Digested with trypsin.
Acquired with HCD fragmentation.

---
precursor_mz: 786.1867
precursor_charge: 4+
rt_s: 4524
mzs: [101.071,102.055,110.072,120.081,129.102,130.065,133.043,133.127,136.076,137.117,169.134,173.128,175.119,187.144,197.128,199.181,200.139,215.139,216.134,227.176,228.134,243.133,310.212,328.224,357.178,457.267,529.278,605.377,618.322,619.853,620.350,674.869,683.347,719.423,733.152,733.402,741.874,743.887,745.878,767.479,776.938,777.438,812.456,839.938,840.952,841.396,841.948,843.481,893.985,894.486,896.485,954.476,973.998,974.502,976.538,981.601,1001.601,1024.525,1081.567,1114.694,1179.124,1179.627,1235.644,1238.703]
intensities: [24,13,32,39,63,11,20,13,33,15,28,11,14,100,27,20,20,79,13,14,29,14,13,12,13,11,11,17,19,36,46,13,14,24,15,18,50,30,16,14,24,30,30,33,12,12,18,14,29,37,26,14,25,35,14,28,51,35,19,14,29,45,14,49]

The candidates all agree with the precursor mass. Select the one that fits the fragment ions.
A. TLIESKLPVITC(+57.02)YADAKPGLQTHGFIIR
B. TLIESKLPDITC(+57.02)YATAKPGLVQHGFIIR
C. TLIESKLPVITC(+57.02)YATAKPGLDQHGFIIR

Selected: A, TLIESKLPVITC(+57.02)YADAKPGLQTHGFIIR. Matches among the b and y ions: 18 for A, 8 for B and 15 for C.

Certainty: 99%
Peak annotations: a(2) (187.14), b(2) (215.14), y(11) (1238.70), y(11)^2+ iso1 (620.35), y(21)^2+ iso1 (1179.63), imm(F) (120.08), y(16)^2+ iso1 (894.49), y(11)^2+ (619.85), y(17)^2+ iso1 (974.50), y(18)^2+ (1024.53), imm(Y) (136.08), imm(H) (110.07), y(15)^2+ (812.46), y(14)^2+ iso1 (777.44), y(16)^2+ (893.99), y(21)^2+ (1179.12), b(9) (981.60), b(2)-H2O (197.13), y(17)^2+ (974.00), imm(Q) (101.07), y(14)^2+ (776.94), y(13)^2+ (719.42), imm(C(cam)) (133.04), int LI-CO (199.18), int AK (200.14), y(5) (605.38), y(1) (175.12), int IE (243.13), int LI (227.18), y(18)^3+ (683.35), y(7) (843.48), y(26)^3+ (976.54), b(3)-H2O (310.21), int SK (216.13), imm(E) (102.06), b(3) (328.22), b(4) (457.27)